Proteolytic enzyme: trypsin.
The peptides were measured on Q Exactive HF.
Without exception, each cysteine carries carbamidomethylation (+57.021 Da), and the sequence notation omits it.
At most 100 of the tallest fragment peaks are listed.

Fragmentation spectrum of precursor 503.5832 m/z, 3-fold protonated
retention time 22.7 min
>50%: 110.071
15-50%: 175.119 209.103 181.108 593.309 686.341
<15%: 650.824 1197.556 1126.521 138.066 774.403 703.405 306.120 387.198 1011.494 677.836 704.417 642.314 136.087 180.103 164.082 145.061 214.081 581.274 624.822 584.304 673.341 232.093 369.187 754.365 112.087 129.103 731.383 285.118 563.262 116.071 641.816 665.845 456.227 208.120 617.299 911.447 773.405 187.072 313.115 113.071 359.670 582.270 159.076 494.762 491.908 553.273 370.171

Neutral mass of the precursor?
Subtract 1.00728 from the m/z and multiply the result by 3: 1507.728 Da.

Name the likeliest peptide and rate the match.
1) HADGSIHTFRPDR (99%)

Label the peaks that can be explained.
110.071: imm H, 175.119: y1, 209.103: b2, 181.108: a2, 593.309: y10(2+), 686.341: y12(2+), 650.824: y11(2+), 306.120: b3-H2O, 387.198: y3, 642.314: y11-NH3(2+), 145.061: int(GS), 584.304: y10-H2O(2+), 673.341: y5-NH3, 369.187: y3-H2O, 112.087: imm R-NH3, 563.262: b6-H2O, 641.816: y11-H2O(2+), 456.227: y7-NH3(2+), 911.447: y7-NH3, 773.405: y6-H2O, 187.072: int(AD), 359.670: b7(2+), 159.076: int(AD-CO), 370.171: y3-NH3

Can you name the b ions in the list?
b2 and b7.

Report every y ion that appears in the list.
y1, y3, y10, y11 and y12.